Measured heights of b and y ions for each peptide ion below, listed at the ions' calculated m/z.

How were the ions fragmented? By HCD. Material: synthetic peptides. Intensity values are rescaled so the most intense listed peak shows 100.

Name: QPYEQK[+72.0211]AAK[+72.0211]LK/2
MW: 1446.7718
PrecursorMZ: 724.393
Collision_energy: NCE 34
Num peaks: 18
147.113 47 y1
226.119 4 b2
260.197 59 y2
389.182 4 b3
460.313 60 y3
465.785 2 y7(2+)
518.225 12 b4
531.350 61 y4
602.387 100 y5
646.283 3 b5
660.364 10 y10(2+)
802.503 76 y6
930.562 37 y7
988.473 28 b8
1059.604 30 y8
1222.668 42 y9
1301.674 4 b10
1319.721 4 y10

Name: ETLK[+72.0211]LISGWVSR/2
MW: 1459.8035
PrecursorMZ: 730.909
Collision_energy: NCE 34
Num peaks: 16
175.119 13 y1
231.098 8 b2
262.151 9 y2
344.182 2 b3
361.219 6 y3
544.298 9 b4
547.299 5 y4
559.322 1 y9(2+)
604.320 25 y5
657.382 4 b5
691.352 78 y6
804.436 87 y7
917.520 100 y8
1100.599 1 b9
1117.636 40 y9
1230.720 10 y10

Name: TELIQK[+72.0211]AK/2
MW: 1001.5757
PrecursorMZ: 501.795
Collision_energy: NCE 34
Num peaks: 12
147.113 16 y1
218.150 8 y2
231.098 100 b2
330.208 2 y5(2+)
344.182 21 b3
386.750 1 y6(2+)
418.266 36 y3
457.266 1 b4
546.325 46 y4
659.409 58 y5
772.493 86 y6
901.535 8 y7

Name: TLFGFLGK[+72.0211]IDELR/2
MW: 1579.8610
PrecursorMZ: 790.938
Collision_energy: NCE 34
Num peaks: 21
175.119 13 y1
215.139 31 b2
288.203 14 y2
362.207 3 b3
417.246 18 y3
419.229 5 b4
423.240 1 y6(2+)
451.751 1 y7(2+)
508.293 2 y8(2+)
532.273 13 y4
566.297 2 b5
645.357 18 y5
679.381 1 b6
683.872 1 y11(2+)
845.473 13 y6
902.494 100 y7
1015.578 56 y8
1162.647 20 y9
1164.630 1 b10
1219.668 54 y10
1366.737 42 y11

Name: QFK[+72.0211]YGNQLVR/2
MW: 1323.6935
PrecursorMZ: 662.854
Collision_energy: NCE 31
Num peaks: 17
175.119 30 y1
274.187 9 y2
276.134 11 b2
315.190 1 y5(2+)
387.271 8 y3
425.233 1 y7(2+)
476.250 12 b3
515.330 4 y4
525.291 6 y8(2+)
598.825 1 y9(2+)
629.373 8 y5
639.314 2 b4
686.394 66 y6
810.378 1 b6
849.458 100 y7
1049.574 43 y8
1196.642 3 y9

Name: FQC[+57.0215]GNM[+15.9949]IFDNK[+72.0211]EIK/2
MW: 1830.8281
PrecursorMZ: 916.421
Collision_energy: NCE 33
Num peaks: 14
147.113 24 y1
260.197 18 y2
276.134 59 b2
389.239 12 y3
493.186 17 b4
589.356 20 y4
703.398 45 y5
786.827 2 b12(2+)
818.425 49 y6
965.494 100 y7
1078.578 45 y8
1225.613 14 y9
1339.656 6 y10
1396.678 16 y11